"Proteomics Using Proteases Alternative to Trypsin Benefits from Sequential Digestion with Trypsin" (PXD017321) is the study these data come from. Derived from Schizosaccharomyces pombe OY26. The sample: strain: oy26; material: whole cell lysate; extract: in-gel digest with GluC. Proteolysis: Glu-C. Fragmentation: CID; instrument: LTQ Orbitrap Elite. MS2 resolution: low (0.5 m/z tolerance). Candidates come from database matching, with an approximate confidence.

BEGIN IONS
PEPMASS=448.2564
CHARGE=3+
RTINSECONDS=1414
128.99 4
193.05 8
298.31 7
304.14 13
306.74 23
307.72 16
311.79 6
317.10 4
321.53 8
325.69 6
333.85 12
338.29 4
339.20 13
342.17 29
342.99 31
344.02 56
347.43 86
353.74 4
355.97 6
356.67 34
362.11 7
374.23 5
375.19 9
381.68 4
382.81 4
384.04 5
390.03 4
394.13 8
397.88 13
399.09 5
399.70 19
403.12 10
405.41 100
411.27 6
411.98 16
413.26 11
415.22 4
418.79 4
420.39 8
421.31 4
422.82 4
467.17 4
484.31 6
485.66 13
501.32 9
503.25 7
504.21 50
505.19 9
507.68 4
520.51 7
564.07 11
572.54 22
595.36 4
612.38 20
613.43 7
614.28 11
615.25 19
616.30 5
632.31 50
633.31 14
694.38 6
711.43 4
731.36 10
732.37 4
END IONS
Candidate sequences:
#1 AKRQKVQAERE (99%)
Modified residues: none | Explained intensity: 46% | Cleavages seen: 6 of 10 | Protein: Heat shock protein homolog pss1 (pss1, O59838) | Residues the ladder does not order: A1-K2, R3-Q4, A8-E9, R10-E11
Ions assigned: 304.14 (y2) | 306.74 (b5 2+) | 338.29 (b3-H2O) | 339.20 (b3-NH3) | 347.43 (b9 3+ or b6-H2O 2+) | 356.67 (b6 2+) | 415.22 (y3-H2O) | 420.39 (b7 2+) | 484.31 (b4) | 504.21 (y4) | 505.19 (y4 isotope) | 572.54 (y9 2+) | 595.36 (b5-NH3) | 612.38 (b5) | 613.43 (b5 isotope) | 614.28 (y5-H2O) | 615.25 (y5-NH3) | 616.30 (y5-NH3 isotope) | 632.31 (y5) | 633.31 (y5 isotope) | 711.43 (b6) | 731.36 (y6) | 732.37 (y6 isotope)